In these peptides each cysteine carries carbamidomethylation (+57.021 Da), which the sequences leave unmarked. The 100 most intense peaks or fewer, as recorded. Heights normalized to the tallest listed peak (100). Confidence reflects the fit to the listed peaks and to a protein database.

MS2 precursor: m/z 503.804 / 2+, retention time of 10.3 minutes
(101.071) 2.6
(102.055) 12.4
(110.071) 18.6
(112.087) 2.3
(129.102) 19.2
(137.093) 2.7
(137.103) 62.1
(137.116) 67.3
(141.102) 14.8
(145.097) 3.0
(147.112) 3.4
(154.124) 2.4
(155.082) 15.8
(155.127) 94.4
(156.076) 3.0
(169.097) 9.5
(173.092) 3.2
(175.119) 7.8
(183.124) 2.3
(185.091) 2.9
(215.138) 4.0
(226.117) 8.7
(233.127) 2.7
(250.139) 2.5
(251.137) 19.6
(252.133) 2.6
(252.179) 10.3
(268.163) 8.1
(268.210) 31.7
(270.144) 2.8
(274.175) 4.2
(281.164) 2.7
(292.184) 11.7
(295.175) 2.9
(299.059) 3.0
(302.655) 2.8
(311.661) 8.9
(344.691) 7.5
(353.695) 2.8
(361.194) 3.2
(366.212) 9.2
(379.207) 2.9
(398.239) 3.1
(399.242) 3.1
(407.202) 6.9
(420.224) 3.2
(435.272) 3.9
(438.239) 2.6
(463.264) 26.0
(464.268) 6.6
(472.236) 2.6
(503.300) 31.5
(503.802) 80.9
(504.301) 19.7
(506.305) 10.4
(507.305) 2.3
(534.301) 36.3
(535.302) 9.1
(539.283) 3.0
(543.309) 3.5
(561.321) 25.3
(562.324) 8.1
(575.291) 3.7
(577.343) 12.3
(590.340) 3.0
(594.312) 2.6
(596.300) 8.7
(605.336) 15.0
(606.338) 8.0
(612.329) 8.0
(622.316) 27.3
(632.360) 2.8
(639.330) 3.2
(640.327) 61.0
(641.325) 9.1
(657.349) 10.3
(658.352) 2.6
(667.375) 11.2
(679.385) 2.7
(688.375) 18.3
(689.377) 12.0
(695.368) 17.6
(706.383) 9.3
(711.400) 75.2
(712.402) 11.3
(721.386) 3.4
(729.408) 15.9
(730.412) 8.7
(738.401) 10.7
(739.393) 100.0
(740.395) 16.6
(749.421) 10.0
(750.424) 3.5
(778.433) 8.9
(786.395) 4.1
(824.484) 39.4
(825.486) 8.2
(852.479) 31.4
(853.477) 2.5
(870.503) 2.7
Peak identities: 155.127 y1 +K(+8), 268.210 y2 +I, 268.163 b2 +TR(+10), 539.283 b5 +PSS, 270.144 b5^2, 640.327 b6 +T, 739.393 b7 +V, 852.479 b8 +I, 137.116 y1-18, 251.137 b2-17, 622.316 b6-18, 311.661 b6-18^2, 721.386 b7-18, 361.194 b7-18^2, 612.329 a6, 711.400 a7, 824.484 a8, 503.802 p^2, 472.236 internal PSSTV, 504.301 p^2 isotope, 641.325 b6 isotope, 712.402 a7 isotope, 740.395 b7 isotope, 825.486 a8 isotope, 853.477 b8 isotope
Matches:
  TR(+10)PSSTVIK(+8) (secure)
Molecular formula: C30[13C]12H77N7[15N]6O14
Share of listed intensity explained: 53%
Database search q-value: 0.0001
From protein: Heterochromatin protein 1-binding protein 3 (HP1BP3, Q5SSJ5)

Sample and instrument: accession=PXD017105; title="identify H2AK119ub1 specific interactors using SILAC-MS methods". The sample was prepared from Homo sapiens. SILAC-labelled 293T nuclear extract; pull-down with biotinylated H2A or H2AK119ub1 mononucleosomes on streptavidin beads; light and heavy eluates combined, in-gel digested; nano-LC-MS/MS on Easy nLC 1000 with Q Exactive. Conditions of this sample: strain: HEK293T; material: nuclear extract pull-down; extract: mononucleosome pull-down, in-gel digest; bait: H2AK119ub1 mononucleosome and unmodified H2A mononucleosome mixed. Proteolysis was carried out with trypsin. Spectra from Q Exactive, fragmentation method HCD.